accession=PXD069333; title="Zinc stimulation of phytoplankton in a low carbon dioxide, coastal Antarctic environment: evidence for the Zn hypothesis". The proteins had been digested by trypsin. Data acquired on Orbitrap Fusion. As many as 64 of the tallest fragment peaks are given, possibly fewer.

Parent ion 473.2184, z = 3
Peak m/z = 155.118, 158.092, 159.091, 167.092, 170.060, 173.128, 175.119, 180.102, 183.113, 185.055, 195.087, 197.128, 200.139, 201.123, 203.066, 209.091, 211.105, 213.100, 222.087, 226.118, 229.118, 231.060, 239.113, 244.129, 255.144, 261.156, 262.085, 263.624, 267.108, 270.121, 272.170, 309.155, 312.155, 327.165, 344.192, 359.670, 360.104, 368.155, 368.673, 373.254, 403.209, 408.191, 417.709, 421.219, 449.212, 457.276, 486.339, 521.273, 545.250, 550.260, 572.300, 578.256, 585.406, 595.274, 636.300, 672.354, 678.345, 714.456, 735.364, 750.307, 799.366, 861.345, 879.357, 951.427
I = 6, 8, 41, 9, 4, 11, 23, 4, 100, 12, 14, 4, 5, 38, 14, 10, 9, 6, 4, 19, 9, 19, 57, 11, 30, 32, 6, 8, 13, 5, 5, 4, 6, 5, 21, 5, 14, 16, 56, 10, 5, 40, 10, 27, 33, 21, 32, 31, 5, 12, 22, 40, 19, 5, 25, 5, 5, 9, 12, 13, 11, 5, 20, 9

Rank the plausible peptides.
EVTHEWDLM[Oxidation]NK
Reliability: 99%
Other possibilities: -

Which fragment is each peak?
159.091 → immonium W
201.123 → a2
211.105 → b2-H2O
229.118 → b2
244.129 → y2-NH3
261.156 → y2
312.155 → b3-H2O
344.192 → y3-CH4SO
368.155 → int(THE)
408.191 → y3
449.212 → b4-H2O
457.276 → y4-CH4SO
521.273 → y4
572.300 → y5-CH4SO
578.256 → b5-H2O
595.274 → y9++
636.300 → y5
879.357 → b7-H2O
951.427 → y7

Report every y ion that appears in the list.
y2, y3, y4, y5, y7 and y9.

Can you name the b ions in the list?
b2.